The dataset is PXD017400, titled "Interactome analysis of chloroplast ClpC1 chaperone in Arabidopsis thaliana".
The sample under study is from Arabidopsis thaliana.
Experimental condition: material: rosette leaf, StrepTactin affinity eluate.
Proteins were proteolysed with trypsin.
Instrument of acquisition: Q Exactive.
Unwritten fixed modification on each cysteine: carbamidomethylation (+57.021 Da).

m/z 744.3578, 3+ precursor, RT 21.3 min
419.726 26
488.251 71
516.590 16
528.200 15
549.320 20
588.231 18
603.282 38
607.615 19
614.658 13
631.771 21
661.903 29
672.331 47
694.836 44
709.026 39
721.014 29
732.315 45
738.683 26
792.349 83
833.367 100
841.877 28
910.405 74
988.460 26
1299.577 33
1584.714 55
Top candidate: AALGVHVSAYGEDKTEDSRPE
Estimated confidence: 0.90
Next best: none close
PTMs: none | Elemental formula: C94H147N27O36 | Error: +0.6 ppm | Measured neutral mass: 2230.052 Da
Ions assigned: y4 488.251, b6 549.320, y5 603.282, y11^2 631.771, y6 732.315, precursor-17^3 738.683, y14^2 792.349, y7 833.367, y15^2 841.877, y16^2 910.405, y18^2 988.460